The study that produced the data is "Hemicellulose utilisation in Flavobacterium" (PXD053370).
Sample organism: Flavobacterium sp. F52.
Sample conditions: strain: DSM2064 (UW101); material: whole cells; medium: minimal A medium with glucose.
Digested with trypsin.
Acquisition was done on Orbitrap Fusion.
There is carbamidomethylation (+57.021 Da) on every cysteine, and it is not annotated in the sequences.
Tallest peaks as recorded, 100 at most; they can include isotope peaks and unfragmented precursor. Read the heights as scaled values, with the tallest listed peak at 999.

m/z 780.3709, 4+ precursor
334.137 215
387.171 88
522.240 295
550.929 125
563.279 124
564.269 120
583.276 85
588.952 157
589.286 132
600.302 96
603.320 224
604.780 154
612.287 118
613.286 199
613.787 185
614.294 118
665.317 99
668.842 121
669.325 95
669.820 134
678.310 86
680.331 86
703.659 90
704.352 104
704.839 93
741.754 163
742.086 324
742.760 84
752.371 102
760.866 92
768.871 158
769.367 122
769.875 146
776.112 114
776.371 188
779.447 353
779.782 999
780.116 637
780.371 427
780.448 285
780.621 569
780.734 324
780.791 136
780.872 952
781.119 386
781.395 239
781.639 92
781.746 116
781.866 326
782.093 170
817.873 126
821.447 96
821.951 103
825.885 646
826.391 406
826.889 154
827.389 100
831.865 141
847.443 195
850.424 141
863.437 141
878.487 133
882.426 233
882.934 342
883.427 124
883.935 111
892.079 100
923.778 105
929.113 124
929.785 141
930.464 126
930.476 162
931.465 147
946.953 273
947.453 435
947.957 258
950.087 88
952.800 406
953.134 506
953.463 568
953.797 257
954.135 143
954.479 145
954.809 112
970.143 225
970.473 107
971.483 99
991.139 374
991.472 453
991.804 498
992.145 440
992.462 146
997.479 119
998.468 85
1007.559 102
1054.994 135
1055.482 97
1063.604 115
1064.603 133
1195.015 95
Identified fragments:
  334.137 b3
  387.171 y6²⁺
  522.240 y4
  550.929 y14³⁺
  563.279 b9²⁺
  603.320 b5
  604.780 b10-H2O²⁺
  612.287 y10²⁺
  665.317 y17³⁺
  668.842 y11²⁺
  669.325 b11-H2O²⁺
  669.820 b11-H2O²⁺+i
  678.310 b11²⁺
  703.659 y18³⁺
  704.352 y12²⁺
  768.871 y13²⁺
  769.367 y13²⁺+i
  769.875 y13²⁺+2i
  776.112 parent-NH3⁴⁺
  780.371 parent⁴⁺
  780.621 parent⁴⁺+i
  780.872 parent⁴⁺+2i
  781.119 parent⁴⁺+3i
  825.885 y14²⁺
  826.391 y14²⁺+i
  826.889 y14²⁺+2i
  827.389 y14²⁺+3i
  847.443 b7
  882.426 y15²⁺
  882.934 y15²⁺+i
  929.113 y23³⁺
  946.953 y16²⁺
  947.453 y16²⁺+i
  947.957 y16²⁺+2i
  952.800 y24³⁺
  953.134 y24³⁺+i
  953.463 y24³⁺+2i
  953.797 y24³⁺+3i
  991.139 y25³⁺
  991.472 y25³⁺+i
  991.804 y25³⁺+2i
  992.145 y25³⁺+3i
  997.479 y17²⁺
  1054.994 y18²⁺
Sequences that fit: {"FDAIRPFYDTEINEALHDVVNHPMM(ox)K": "55%", "FDAIRPFYDTEINEALHDVVNHPM(ox)MK": "45%"}
Too few site-determining ions to place the modification firmly.